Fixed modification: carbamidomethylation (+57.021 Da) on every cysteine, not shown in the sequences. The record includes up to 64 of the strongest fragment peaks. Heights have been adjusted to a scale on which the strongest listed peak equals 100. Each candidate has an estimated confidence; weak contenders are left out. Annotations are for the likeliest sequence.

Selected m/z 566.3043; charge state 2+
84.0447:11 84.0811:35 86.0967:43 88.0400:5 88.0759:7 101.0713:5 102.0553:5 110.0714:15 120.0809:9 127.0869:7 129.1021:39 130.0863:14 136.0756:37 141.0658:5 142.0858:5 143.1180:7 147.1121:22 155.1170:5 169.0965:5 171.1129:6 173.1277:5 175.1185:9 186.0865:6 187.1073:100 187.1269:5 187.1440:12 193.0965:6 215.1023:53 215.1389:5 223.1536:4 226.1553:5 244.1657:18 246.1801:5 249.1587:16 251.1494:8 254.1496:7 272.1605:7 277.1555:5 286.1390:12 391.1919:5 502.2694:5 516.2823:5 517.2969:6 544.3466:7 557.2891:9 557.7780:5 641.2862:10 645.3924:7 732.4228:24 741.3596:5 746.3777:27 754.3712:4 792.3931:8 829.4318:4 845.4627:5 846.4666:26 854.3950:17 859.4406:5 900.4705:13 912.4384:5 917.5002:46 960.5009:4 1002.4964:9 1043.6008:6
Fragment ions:
| m/z | ion |
|---|---|
| 147.11 | y1 |
| 246.18 | y2 |
| 544.35 | y5 |
| 645.39 | y6 |
| 732.42 | y7 |
| 846.47 | y8 |
| 917.50 | y9 |
| 215.10 | b2 |
| 286.14 | b3 |
| 129.10 | y1-H2O |
| 130.09 | y1-NH3 |
| 829.43 | y8-NH3 |
| 900.47 | y9-NH3 |
| 641.29 | b7-H2O |
| 88.04 | a1 |
| 187.11 | a2 |
| 143.12 | int VA-CO |
| 171.11 | int VA |
| 186.09 | int AN |
| 84.08 | immonium K-NH3 |
| 86.10 | immonium L/I |
Top candidate: DVANSTANLVK
How sure: confident
Modified residues: none
Molecular formula: C47H82N14O18
Precursor mass error: +0.8 ppm
Share of listed intensity explained: 57%
Bond coverage: 7 of 10
Measured neutral mass: 1130.594 Da

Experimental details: Protein cleavage by trypsin. MS2 spectra: HCD, acquired on Q Exactive HF.